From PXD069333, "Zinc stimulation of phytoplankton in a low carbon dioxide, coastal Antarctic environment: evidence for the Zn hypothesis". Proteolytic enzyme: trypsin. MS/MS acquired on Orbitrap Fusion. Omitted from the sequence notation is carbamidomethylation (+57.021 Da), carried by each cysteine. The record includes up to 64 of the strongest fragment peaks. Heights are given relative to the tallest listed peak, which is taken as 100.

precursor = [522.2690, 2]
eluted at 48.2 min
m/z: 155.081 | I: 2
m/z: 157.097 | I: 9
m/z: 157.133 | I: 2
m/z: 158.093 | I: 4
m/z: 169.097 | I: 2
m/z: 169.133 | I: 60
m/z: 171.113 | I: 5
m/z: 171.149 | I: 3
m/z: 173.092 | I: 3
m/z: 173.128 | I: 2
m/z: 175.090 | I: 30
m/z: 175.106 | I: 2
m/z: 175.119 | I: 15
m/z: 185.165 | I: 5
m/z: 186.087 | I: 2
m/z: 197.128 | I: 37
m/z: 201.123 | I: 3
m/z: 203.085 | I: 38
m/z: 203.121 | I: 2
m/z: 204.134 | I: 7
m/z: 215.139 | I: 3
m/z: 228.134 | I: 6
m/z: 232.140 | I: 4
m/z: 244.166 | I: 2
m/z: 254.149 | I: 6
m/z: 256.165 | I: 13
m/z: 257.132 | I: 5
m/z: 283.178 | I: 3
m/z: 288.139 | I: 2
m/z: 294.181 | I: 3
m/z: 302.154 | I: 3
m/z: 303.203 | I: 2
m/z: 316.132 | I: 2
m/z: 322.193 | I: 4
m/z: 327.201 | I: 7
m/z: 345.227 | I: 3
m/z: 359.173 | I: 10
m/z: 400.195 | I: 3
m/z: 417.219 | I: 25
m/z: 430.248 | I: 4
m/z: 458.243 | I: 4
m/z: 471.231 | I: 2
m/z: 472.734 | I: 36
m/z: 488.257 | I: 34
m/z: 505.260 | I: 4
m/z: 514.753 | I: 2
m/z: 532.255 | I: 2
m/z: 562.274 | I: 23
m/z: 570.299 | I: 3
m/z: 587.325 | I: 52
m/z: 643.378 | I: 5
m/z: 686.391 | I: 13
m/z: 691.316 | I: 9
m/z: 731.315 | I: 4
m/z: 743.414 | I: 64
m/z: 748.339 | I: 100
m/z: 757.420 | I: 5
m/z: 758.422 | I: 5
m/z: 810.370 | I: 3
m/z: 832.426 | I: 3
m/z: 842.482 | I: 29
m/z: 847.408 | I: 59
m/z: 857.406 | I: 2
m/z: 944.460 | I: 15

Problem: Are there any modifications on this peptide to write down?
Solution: No, none to report.

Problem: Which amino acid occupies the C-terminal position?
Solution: Residue: arginine (R).

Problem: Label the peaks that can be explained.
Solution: 175.119 y(1)+; 232.140 y(2)+; 345.227 y(3)+; 505.260 y(4)+; 562.274 y(5)+; 691.316 y(6)+; 748.339 y(7)+; 847.408 y(8)+; 944.460 y(9)+; 472.734 y(9)++; 197.128 b(2)+; 158.093 y(1)-NH3+; 731.315 y(7)-NH3+; 169.133 a(2)+; 157.097 int(VG); 171.113 int(LG); 254.149 int(PVG)

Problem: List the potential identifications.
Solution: VPVGEGCLGR 99%

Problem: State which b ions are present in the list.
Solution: b2.

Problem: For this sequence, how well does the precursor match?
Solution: Theoretical m/z = 522.2688, thus error = +0.5 ppm.